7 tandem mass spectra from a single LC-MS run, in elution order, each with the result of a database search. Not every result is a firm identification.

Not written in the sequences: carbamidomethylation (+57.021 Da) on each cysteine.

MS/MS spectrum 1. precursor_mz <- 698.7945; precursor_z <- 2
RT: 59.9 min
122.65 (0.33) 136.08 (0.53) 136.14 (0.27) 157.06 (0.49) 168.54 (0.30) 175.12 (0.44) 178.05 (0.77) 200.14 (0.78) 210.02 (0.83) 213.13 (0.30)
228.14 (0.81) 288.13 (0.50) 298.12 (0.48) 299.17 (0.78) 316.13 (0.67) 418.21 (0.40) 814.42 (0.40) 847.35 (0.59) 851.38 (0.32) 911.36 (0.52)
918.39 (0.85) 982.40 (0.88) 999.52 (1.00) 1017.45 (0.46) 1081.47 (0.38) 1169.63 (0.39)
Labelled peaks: none
Hits: not identified

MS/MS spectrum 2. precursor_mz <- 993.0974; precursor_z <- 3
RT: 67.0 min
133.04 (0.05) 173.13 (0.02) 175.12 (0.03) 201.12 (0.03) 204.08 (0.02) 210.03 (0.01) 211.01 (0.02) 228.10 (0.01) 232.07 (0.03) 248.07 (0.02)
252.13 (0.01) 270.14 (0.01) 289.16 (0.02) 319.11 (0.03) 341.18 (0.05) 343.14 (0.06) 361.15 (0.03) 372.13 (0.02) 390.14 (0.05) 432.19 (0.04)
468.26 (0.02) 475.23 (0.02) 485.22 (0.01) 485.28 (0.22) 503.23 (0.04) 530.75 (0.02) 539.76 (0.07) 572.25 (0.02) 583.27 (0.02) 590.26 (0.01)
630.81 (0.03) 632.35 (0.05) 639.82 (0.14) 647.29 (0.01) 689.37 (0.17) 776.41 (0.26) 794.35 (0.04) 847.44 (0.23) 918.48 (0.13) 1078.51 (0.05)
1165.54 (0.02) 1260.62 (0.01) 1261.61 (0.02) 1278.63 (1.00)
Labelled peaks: none
Hits: unidentified

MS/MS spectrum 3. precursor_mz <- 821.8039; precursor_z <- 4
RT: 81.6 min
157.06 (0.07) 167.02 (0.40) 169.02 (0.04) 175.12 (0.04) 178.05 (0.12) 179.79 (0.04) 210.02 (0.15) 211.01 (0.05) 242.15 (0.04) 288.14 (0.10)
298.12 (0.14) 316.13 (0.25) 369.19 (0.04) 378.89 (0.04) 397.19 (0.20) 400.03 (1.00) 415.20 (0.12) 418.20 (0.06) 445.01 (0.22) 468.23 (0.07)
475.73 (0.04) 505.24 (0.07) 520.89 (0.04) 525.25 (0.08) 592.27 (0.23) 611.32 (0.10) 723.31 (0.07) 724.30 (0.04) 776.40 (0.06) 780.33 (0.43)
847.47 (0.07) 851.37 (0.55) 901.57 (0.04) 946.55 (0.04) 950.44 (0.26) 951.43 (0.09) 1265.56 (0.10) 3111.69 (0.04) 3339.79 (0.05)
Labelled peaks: none
Hits: no confident match

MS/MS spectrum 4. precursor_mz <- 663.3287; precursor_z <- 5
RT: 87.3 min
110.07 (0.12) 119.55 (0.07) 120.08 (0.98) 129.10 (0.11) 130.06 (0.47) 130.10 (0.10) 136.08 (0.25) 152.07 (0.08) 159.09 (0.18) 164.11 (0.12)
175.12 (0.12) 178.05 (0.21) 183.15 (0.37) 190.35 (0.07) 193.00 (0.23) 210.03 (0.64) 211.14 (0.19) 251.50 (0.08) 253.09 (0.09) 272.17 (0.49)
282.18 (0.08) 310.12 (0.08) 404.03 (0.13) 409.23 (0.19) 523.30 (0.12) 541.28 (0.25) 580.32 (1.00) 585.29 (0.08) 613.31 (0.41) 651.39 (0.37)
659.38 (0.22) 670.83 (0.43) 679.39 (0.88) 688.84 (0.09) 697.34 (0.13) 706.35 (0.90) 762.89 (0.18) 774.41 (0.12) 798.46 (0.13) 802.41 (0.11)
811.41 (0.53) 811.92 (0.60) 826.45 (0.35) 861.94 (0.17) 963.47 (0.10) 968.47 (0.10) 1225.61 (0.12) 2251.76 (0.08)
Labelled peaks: none
Hits: none found

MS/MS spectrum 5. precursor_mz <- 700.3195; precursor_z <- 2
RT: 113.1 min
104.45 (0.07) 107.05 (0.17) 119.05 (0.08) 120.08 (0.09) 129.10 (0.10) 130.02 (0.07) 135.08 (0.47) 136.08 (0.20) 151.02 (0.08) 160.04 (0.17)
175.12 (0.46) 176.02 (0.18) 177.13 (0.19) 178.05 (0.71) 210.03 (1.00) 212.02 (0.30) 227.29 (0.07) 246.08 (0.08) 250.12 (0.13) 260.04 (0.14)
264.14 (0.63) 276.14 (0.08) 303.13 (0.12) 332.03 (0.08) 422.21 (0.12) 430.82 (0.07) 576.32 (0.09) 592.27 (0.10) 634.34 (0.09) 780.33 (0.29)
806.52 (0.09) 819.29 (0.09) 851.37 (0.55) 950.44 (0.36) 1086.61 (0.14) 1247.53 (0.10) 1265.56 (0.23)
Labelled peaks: none
Hits: unidentified

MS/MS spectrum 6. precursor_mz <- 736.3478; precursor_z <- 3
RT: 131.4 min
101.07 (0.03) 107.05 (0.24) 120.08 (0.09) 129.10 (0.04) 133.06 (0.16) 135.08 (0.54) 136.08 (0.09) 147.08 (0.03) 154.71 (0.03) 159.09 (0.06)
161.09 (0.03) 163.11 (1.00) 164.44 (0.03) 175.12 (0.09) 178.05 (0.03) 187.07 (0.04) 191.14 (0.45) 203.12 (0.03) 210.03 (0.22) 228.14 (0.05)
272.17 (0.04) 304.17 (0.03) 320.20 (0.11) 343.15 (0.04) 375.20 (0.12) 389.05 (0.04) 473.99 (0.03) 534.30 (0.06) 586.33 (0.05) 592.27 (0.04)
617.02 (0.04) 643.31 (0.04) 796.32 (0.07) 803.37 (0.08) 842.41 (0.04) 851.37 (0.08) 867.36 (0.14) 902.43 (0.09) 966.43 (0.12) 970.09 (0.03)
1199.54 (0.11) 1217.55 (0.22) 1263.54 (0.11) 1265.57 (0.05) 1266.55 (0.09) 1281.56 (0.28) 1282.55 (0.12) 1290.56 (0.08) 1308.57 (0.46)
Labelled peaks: none
Hits: no peptide assigned

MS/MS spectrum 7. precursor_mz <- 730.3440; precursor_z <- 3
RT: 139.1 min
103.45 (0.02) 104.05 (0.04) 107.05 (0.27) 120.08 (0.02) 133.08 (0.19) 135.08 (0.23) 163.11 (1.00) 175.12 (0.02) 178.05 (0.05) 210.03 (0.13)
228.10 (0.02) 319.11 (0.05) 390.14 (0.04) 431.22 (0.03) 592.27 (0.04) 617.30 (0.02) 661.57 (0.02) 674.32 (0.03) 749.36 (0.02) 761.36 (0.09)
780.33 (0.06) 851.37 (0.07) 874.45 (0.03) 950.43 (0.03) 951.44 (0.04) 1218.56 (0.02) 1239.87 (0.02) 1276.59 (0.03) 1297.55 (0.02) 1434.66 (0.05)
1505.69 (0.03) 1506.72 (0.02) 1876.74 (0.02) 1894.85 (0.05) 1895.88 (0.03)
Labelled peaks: none
Hits: no reliable match

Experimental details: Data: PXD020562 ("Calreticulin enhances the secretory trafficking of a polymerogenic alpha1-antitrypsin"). Species: Homo sapiens. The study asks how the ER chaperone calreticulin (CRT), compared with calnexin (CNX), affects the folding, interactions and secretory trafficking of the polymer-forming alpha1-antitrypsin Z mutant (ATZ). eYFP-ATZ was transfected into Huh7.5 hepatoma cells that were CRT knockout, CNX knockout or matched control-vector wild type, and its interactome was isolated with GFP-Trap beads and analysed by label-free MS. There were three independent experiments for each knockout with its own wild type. The digestion used trypsin. The experiment used HCD for fragmentation.